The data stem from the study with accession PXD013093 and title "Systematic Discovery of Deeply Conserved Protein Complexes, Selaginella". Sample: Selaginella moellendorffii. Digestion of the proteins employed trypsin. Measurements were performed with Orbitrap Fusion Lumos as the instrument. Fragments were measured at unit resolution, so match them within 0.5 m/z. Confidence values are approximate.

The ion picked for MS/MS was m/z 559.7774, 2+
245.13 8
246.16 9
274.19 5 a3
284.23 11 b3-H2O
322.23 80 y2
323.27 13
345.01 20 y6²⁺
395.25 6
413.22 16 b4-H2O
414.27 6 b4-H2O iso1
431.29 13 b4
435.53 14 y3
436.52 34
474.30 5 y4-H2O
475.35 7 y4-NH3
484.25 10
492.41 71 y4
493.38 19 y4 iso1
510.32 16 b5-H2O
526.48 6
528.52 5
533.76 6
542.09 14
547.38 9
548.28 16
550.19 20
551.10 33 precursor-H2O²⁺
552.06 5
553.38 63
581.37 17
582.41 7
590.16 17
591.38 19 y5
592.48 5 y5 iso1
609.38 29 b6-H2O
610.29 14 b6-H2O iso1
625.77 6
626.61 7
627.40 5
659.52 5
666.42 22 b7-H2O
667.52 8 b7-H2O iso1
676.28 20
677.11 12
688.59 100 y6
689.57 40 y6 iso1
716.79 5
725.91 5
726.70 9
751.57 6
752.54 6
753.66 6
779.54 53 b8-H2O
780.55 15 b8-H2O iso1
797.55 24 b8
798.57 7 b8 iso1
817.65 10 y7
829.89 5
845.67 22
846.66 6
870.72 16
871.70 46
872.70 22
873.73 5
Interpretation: EGDEPVGIFR, confident
Calculated monoisotopic mass: 1117.5404 Da | Precursor error: -0.1 ppm | Intensity explained: 58% | Backbone bonds with an ion: 6 of 9 | Residues whose order the peaks leave open: E1-D3, F9-R10